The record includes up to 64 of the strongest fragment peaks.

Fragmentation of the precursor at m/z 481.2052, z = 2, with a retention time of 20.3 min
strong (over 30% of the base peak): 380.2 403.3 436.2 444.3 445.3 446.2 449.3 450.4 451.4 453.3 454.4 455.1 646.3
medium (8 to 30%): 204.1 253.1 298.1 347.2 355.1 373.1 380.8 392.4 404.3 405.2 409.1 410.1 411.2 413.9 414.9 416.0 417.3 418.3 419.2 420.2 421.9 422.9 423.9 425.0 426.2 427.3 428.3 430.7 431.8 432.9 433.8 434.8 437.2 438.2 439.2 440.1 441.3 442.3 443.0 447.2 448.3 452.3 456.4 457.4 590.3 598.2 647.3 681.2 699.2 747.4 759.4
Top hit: DSLY(ph)AQGK
Assignment confidence: 0.60
Alternatives: DSIDLY(ph)R (0.25)
More than one sequence is compatible with the scan.
Measured neutral mass: 960.396 Da
Peak labels for the first candidate: 646.3: y5; 380.2: y6++; 403.3: y4; 647.3: y5 13C; 298.1: b3-H2O; 759.4: y6; 204.1: y2

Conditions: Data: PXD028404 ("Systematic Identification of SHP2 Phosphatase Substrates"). The material is from Homo sapiens. The study identifies direct substrates of the tyrosine phosphatase SHP2 (PTPN11) by combining three phosphoproteomic experiments in SHP2-knockout HEK293 cells re-expressing wild-type or substrate-trapping (C459S/D425A) SHP2 after EGF stimulation. The experiments are pull-down of the trapping mutant complex, global phosphotyrosine profiling, and an in vitro dephosphorylation assay of vanadate-released trapped substrates. DOK1 pull-downs were used for validation. Recorded for this sample: strain: HEK293 SHP2 knockout; material: cells; genotype: SHP2 C459S/D425A substrate-trapping mutant; treatment: EGF; extract: global, PT66 phosphotyrosine antibody and PolyMAC enrichment. The digesting enzyme was trypsin. The peptide ions were fragmented by CID; the mass spectrometer was LTQ Orbitrap Velos. Fragment masses are of low resolution, good to about 0.5 m/z.